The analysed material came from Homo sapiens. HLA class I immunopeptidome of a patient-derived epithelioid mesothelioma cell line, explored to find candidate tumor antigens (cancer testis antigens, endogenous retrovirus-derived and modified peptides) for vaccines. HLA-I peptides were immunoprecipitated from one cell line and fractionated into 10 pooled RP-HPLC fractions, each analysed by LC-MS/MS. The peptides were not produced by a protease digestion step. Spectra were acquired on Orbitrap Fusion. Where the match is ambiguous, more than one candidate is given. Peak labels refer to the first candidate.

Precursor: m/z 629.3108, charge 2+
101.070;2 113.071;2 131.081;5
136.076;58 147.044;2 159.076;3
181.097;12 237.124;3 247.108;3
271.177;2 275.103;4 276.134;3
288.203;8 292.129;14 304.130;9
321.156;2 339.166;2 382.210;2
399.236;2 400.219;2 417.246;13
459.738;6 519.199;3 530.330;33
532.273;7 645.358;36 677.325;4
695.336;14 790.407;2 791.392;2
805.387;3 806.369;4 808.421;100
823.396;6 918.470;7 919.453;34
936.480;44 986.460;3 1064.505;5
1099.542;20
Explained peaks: 288.203 = y2+ +RL; 417.246 = y3+ +E; 530.330 = y4+ +L; 645.358 = y5+ +D; 808.421 = y6+ +Y; 936.480 = y7+ +Q; 1099.542 = y8+ +Y; 159.076 = b2+ +GT; 271.177 = y2-NH3+; 399.236 = y3-H2O+; 400.219 = y3-NH3+; 790.407 = y6-H2O+; 791.392 = y6-NH3+; 918.470 = y7-H2O+; 919.453 = y7-NH3+; 459.738 = y7-H2O++; 304.130 = b3-H2O+; 131.081 = a2+; 292.129 = int(YQ); 101.070 = imm. Q; 136.076 = imm. Y
Top hit: GTYQYDLERL
Estimated confidence: 99%
Not ruled out: -
Monoisotopic mass: 1256.6037 Da
Share of listed intensity explained: 83%
Species: Homo sapiens
Neutral mass: 1256.607 Da
Order not shown by the fragments: G1-T2, R9-L10